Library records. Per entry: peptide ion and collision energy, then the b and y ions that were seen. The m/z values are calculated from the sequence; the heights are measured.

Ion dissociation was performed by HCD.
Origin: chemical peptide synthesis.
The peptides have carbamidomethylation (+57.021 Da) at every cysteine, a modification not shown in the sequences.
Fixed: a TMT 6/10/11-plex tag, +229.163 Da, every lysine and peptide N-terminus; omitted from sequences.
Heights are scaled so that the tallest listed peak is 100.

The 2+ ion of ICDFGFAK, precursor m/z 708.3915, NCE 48
343.254; 54.98 (b1)
376.276; 50.98 (y1)
447.313; 38.99 (y2)
503.285; 18.99 (b2)
594.381; 10.00 (y3)
618.312; 100.00 (b3)
651.403; 17.00 (y4)
765.380; 15.00 (b4)
798.471; 12.00 (y5)
822.402; 21.00 (b5)
913.498; 3.00 (y6)
969.470; 8.00 (b6)

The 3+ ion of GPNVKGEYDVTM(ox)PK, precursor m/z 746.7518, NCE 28
237.168; 2.00 (y2++)
287.192; 13.00 (b1)
310.686; 1.00 (y3++)
361.209; 2.00 (y4++)
376.276; 7.00 (y1)
473.328; 68.02 (y2)
477.810; 20.00 (b5++)
498.287; 3.00 (b3)
506.321; 4.00 (b6++)
570.843; 34.01 (b7++)
597.356; 4.00 (b4)
620.364; 7.00 (y3)
652.374; 14.00 (b8++)
709.888; 100.00 (b9++)
721.412; 11.00 (y4)
759.422; 20.00 (b10++)
809.946; 13.00 (b11++)
820.480; 14.00 (y5)
883.463; 8.00 (b12++)
935.507; 1.00 (y6)
976.532; 2.00 (y13++)
1098.570; 2.00 (y7)

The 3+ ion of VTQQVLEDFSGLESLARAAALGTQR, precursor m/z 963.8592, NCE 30
175.119; 24.00 (y1)
303.178; 3.00 (y2)
329.239; 45.00 (b1)
404.225; 2.00 (y3)
430.286; 15.00 (b2)
461.247; 7.00 (y4)
558.345; 18.01 (b3)
574.331; 4.00 (y5)
607.852; 39.99 (y12++)
645.368; 12.00 (y6)
686.403; 21.00 (b4)
716.405; 7.00 (y7)
757.426; 6.00 (y15++)
785.472; 30.00 (b5)
787.442; 14.00 (y8)
800.942; 5.00 (y16++)
874.476; 100.00 (y17++)
898.556; 16.00 (b6)
931.990; 24.00 (y18++)
943.543; 13.00 (y9)
996.511; 10.00 (y19++)
1027.599; 18.01 (b7)
1052.068; 8.00 (b17++)
1053.053; 30.00 (y20++)
1087.586; 2.00 (b18++)
1102.587; 17.00 (y21++)
1123.105; 5.00 (b19++)
1142.625; 52.98 (b8)
1158.624; 14.00 (b20++)
1166.616; 14.00 (y22++)
1215.166; 11.00 (b21++)
1230.646; 8.00 (y23++)
1243.676; 6.00 (b22++)
1281.170; 48.00 (y24++)
1289.694; 4.00 (b9)
1294.200; 3.00 (b23++)
1358.229; 12.00 (b24++)
1376.726; 4.00 (b10)
1433.747; 3.00 (b11)
1546.831; 2.00 (b12)
1675.874; 5.00 (b13)

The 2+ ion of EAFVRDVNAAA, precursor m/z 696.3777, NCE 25
161.092; 4.00 (y2)
232.129; 1.00 (y3)
346.172; 2.00 (y4)
359.213; 21.00 (b1)
416.748; 7.00 (b5++)
430.250; 8.00 (b2)
445.241; 3.00 (y5)
474.261; 46.00 (b6++)
523.795; 6.00 (b7++)
577.318; 5.00 (b3)
580.817; 17.00 (b8++)
616.335; 46.00 (b9++)
651.854; 100.00 (b10++)
676.387; 9.00 (b4)
716.369; 4.00 (y7)
947.515; 2.00 (b6)
962.505; 5.00 (y9)
1033.542; 12.00 (y10)